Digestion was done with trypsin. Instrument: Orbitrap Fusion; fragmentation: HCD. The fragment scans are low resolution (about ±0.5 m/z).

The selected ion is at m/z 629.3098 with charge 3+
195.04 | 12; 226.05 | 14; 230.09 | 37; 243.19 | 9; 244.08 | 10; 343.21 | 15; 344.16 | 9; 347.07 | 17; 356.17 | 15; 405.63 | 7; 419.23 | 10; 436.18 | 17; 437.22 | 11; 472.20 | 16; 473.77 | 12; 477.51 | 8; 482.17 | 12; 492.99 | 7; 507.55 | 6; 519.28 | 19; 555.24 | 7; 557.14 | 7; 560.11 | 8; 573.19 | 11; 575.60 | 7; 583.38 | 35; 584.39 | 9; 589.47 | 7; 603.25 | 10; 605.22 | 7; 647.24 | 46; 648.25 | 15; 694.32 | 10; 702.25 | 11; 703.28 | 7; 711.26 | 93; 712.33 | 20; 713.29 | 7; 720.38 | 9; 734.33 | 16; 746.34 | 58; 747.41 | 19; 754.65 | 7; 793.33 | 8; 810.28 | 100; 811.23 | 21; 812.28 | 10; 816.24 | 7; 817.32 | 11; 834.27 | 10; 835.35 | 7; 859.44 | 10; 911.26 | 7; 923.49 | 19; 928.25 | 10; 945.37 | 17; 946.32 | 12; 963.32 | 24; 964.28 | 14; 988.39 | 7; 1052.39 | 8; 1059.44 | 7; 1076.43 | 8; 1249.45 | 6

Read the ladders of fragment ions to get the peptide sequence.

The precursor appears at m/z 629.3098 with charge 3+; its neutral mass is 1884.908 Da.

y ions, from the C-terminus, starting at water plus a proton (19.018):
y? 436.18: +417.16 = unidentified residues
y? 583.38: +147.20 = perhaps F, or M(+15.99)
y? 711.26: +127.88 = K/Q
y? 810.28: +99.02 = V
y? 923.49: +113.21 = L/I
y? 1052.39: +128.90 = E
Last y ion to MH+: 833.52 = unidentified residues

b ladder (N-terminus first), start = proton (1.007):
b2 230.09: +229.08 = tentatively D + N, or K/Q + T, order unknown
b3 343.21: +113.12 = L/I
b4 472.20: +128.99 = E
b5 573.19: +100.99 = T
b6 720.38: +147.19 = F
b7 834.27: +113.89 = N
b8 963.32: +129.05 = E
b9 1076.43: +113.11 = L/I

That gives {229.08}LETFNELV(K/Q){147.20}{417.16}; these steps do not settle the rest. Read L as L or I.

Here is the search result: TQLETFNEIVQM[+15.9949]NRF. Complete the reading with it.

The gap of 229.08 is TQ, calculated 229.106.
The gap of 147.20 is M[+15.9949], calculated 147.035.
The gap of 417.16 is NRF, calculated 417.212.
Total: 1884.904 Da calculated, 1884.908 Da from the precursor.

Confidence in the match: secure, 99%
Fragment ions:
810.28 y6
711.26 y5
230.09 b2
583.38 y4
963.32 b8
811.23 y6 isotope
712.33 y5 isotope
923.49 y7
945.37 b8-H2O
436.18 y3
472.20 b4
356.17 y5++
343.21 b3
964.28 b8 isotope
482.17 b8++
946.32 b8-H2O isotope
817.32 b7-NH3
702.25 b6-H2O
573.19 b5
834.27 b7
694.32 y5-NH3
419.23 y3-NH3
584.39 y4 isotope
720.38 b6
793.33 y6-NH3
1052.39 y8
1076.43 b9
405.63 y6++
555.24 b5-H2O
1059.44 b9-NH3